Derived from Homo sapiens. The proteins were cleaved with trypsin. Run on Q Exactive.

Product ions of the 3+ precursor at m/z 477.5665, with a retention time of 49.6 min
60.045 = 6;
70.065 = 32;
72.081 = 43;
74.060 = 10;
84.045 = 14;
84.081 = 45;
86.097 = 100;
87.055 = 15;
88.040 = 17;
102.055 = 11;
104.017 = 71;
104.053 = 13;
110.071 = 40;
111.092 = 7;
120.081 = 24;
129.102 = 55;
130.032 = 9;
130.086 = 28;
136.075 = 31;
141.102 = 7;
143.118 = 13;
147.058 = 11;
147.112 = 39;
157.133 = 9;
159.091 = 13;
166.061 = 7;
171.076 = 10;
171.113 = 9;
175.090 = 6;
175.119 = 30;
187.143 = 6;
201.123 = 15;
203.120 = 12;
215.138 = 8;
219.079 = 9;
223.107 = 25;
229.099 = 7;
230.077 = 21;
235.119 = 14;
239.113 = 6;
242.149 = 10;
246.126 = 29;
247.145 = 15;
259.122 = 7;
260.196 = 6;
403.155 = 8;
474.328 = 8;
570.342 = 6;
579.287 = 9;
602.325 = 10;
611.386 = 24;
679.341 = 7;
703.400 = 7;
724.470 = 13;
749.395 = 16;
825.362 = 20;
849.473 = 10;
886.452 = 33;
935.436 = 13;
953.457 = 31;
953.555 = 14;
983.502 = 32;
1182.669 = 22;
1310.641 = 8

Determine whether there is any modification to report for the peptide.
Yes, as follows: propionamide on C1.

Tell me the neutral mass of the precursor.
Subtract 1.00728 from the m/z and multiply the result by 3: 1429.678 Da.

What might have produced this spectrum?
C[Propionamide]VSSPHFQVAER
ID confidence: 0.99

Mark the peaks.
imm. V (72.081), imm. H (110.071), y7 (886.452), y8 (983.502), imm. P (70.065), y1 (175.119), a2 (246.126), imm. F (120.081), y6 (749.395), imm. E-H2O (84.045), imm. E (102.055), a1 (147.058), y5 (602.325), y10^2 (579.287), imm. S (60.045)

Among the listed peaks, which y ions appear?
y1, y5, y6, y7, y8 and y10.

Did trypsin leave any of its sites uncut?
The peptide contains none.

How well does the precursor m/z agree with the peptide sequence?
theoretical_mz=477.5664; error=+0.3 ppm.

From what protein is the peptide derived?
Serine/threonine-protein phosphatase 2A 56 kDa regulatory subunit beta isoform (PPP2R5B, Q15173), residues 365 to 376 (other genes whose proteins hold it: 3).